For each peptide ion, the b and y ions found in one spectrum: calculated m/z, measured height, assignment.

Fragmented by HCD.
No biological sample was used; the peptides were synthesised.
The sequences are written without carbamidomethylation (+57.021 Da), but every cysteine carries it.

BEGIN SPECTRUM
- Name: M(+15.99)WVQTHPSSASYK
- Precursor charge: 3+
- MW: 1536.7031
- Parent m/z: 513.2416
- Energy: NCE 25
Peak	mz	Rel. Int.	ion
1	147.113	5	y1
2	310.176	3	y2
3	334.122	12	b2
4	370.185	33	y7^2
5	400.181	6	b6^2
6	433.190	9	b3
7	438.714	5	y8^2
8	489.238	12	y9^2
9	535.740	1	b9^2
10	553.267	30	y10^2
11	555.277	3	y5
12	571.258	1	b10^2
13	602.801	100	y11^2
14	614.774	1	b11^2
15	642.309	4	y6
16	662.297	1	b5
17	695.841	31	y12^2
18	739.362	38	y7
19	799.356	3	b6
20	876.421	3	y8
21	977.469	5	y9
22	1105.527	1	y10
END SPECTRUM

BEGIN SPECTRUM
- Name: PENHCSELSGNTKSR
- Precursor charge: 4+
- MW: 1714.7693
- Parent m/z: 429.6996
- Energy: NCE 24
Peak	mz	Rel. Int.	ion
1	175.119	4	y1
2	227.103	16	b2
3	239.606	40	b4^2
4	246.150	18	y4^2
5	262.151	41	y2
6	303.172	8	y5^2
7	319.621	40	b5^2
8	331.683	20	y6^2
9	341.146	12	b3
10	363.137	21	b6^2
11	375.199	89	y7^2
12	390.246	34	y3
13	413.531	57	y11^3
14	427.659	49	b7^2
15	431.741	83	y8^2
16	459.218	21	y12^3
17	478.204	35	b4
18	484.201	23	b8^2
19	485.549	3	b13^3
20	491.294	21	y4
21	496.262	36	y9^2
22	497.232	64	y13^3
23	527.717	10	b9^2
24	539.778	100	y10^2
25	540.246	93	y14^3
26	556.227	13	b10^2
27	613.249	12	b11^2
28	619.793	44	y11^2
29	662.358	21	y6
30	688.323	8	y12^2
31	749.390	43	y7
32	854.310	16	b7
33	862.474	12	y8
END SPECTRUM

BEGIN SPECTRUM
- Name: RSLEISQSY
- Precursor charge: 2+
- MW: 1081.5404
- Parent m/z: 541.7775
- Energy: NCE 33
Peak	mz	Rel. Int.	ion
1	182.081	95	y1
2	243.637	2	b4^2
3	244.140	2	b2
4	269.113	84	y2
5	300.179	4	b5^2
6	343.695	9	b6^2
7	357.224	8	b3
8	397.172	3	y3
9	407.725	1	b7^2
10	451.241	6	b8^2
11	484.204	2	y4
12	486.267	100	b4
13	597.288	1	y5
14	599.351	82	b5
15	686.383	48	b6
16	814.442	82	b7
17	901.474	28	b8
END SPECTRUM

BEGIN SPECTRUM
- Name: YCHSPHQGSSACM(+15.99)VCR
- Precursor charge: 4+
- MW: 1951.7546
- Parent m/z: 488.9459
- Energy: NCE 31
Peak	mz	Rel. Int.	ion
1	175.119	27	y1
2	217.613	4	y3^2
3	291.130	5	y4^2
4	324.101	12	b2
5	335.150	65	y2
6	371.146	22	y5^2
7	391.656	4	b6^2
8	434.218	100	y3
9	455.685	19	b7^2
10	461.160	12	b3
11	484.196	9	b8^2
12	527.712	20	b9^2
13	548.192	6	b4
14	571.228	41	b10^2
15	581.253	57	y4
16	606.746	33	b11^2
17	686.761	14	b12^2
18	741.284	13	y5
19	782.304	10	b6
END SPECTRUM

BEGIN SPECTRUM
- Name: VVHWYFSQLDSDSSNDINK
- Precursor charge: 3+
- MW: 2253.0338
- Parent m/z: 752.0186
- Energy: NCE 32
Peak	mz	Rel. Int.	ion
1	147.113	28	y1
2	261.156	60	y2
3	336.203	78	b3
4	374.240	20	y3
5	416.711	7	b6^2
6	460.227	8	b7^2
7	489.267	18	y4
8	522.282	59	b4
9	524.256	10	b8^2
10	580.798	6	b9^2
11	603.310	24	y5
12	685.346	68	b5
13	690.342	40	y6
14	777.374	62	y7
15	832.414	76	b6
16	892.401	45	y8
17	919.446	29	b7
18	979.433	73	y9
19	1047.505	49	b8
20	1094.460	100	y10
21	1207.544	25	y11
22	1275.616	12	b10
END SPECTRUM

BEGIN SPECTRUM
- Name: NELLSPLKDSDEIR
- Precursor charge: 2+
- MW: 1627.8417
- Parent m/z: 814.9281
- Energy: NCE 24
Peak	mz	Rel. Int.	ion
1	175.119	15	y1
2	244.093	47	b2
3	288.203	45	y2
4	357.177	73	b3
5	417.246	30	y3
6	470.261	28	b4
7	536.785	13	y9^2
8	557.293	19	b5
9	580.301	28	y10^2
10	619.305	28	y5
11	636.843	23	y11^2
12	693.385	52	y12^2
13	734.332	13	y6
14	757.907	7	y13^2
15	862.427	10	y7
16	975.511	3	y8
17	1010.552	16	b9
18	1072.563	100	y9
19	1159.595	77	y10
20	1212.611	20	b11
21	1272.679	27	y11
22	1341.653	26	b12
23	1385.763	7	y12
24	1454.737	5	b13
END SPECTRUM